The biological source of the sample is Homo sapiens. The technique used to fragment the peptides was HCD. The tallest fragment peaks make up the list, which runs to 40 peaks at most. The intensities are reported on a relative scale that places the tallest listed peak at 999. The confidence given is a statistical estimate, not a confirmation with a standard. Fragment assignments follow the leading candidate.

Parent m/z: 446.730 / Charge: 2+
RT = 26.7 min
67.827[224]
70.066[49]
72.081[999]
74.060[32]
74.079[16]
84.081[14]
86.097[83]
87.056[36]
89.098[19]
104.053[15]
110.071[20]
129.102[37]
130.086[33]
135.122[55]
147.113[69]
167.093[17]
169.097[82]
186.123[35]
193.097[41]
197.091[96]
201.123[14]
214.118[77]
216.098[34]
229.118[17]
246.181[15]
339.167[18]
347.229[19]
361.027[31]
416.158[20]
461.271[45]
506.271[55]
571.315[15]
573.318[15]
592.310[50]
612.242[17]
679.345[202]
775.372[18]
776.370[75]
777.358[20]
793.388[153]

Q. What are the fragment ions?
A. 72.081 (Imm-V) | 74.060 (Imm-T) | 84.081 (Imm-K-NH3) | 87.056 (Imm-N) | 104.053 (Imm-M) | 129.102 (y1-H2O+) | 130.086 (y1-NH3+) | 147.113 (y1+) | 186.123 (a2+) | 197.091 (b2-NH3+) | 201.123 (int(TV)) | 214.118 (b2+) | 216.098 (int(NT)) | 246.181 (y2+) | 347.229 (y3+) | 461.271 (y4+) | 592.310 (y5+) | 679.345 (y6+) | 775.372 (y7-H2O+) | 793.388 (y7+)

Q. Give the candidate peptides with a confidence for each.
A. {"VNSMNTVK": "near certain, 99%"}

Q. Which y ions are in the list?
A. y1, y2, y3, y4, y5, y6 and y7.

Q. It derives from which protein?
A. Vinculin (VCL, P18206), residues 192 to 199.

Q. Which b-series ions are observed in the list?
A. b2.